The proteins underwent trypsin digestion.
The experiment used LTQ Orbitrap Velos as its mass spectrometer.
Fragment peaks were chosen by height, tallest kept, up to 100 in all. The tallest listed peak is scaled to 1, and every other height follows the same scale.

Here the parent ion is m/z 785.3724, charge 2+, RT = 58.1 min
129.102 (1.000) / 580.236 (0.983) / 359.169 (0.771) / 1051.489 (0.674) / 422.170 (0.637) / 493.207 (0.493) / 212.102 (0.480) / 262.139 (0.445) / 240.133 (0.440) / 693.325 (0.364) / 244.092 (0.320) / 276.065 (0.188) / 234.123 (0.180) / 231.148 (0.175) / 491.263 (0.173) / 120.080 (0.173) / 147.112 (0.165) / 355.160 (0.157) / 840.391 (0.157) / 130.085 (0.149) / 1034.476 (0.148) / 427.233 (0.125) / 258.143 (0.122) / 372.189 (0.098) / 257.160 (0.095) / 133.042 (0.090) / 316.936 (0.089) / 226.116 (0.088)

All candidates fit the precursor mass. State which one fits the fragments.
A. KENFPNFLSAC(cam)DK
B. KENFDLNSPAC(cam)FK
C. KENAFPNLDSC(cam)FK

Selected: A, KENFPNFLSAC(cam)DK.

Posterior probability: 0.99
Fragment annotation:
ion	m/z
immonium F	120.080
y1-H2O+	129.102
y1-NH3+	130.085
immonium C(cam)	133.042
y1+	147.112
PN internal	212.102
b2-H2O+	240.133
EN internal	244.092
b2+	258.143
y2+	262.139
C(cam)D internal	276.065
b3-NH3+	355.160
NFP internal	359.169
b3+	372.189
y3+	422.170
y4+	493.207
y5+	580.236
y6+	693.325
y7+	840.391
y9-NH3+	1034.476
y9+	1051.489